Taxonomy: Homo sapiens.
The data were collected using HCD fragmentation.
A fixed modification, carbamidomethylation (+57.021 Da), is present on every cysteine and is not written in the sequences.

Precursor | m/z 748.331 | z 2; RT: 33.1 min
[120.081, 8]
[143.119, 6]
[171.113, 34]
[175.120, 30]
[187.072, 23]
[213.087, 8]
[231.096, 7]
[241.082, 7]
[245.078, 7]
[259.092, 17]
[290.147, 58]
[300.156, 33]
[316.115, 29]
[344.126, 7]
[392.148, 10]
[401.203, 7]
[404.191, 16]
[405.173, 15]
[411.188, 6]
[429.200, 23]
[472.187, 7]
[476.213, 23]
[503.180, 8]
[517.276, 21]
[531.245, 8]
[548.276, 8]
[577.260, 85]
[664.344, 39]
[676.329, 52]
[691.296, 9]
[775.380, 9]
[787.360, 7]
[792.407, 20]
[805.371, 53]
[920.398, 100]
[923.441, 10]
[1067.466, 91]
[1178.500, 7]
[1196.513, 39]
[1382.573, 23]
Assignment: LGQ(deam)EFDEVTADDR - 99%
PTMs: deamidation on Q3
Elemental formula: C62H94N16O27
Intensity explained: 83%
Backbone bonds with an ion: 12 of 12
Protein match: Fatty acid-binding protein, adipocyte (FABP4, P15090)
Order taken from the database: none
Annotated peaks: 175.12 [y1]; 290.15 [y2]; 405.17 [y3]; 476.21 [y4]; 577.26 [y5]; 676.33 [y6]; 805.37 [y7]; 920.40 [y8]; 1067.47 [y9]; 1196.51 [y10]; 1382.57 [y12]; 171.11 [b2]; 300.16 [b3]; 429.20 [b4]; 691.30 [b6]; 787.36 [y7-H2O]; 1178.50 [y10-H2O]; 411.19 [b4-H2O]; 143.12 [a2]; 401.20 [a4]; 187.07 [int GQ(deam)]; 231.10 [int Q(deam)E-CO]; 241.08 [int Q(deam)E-H2O]; 245.08 [int DE]; 259.09 [int Q(deam)E]; 316.12 [int GQ(deam)E]; 392.15 [int EFD]; 120.08 [imm(F)]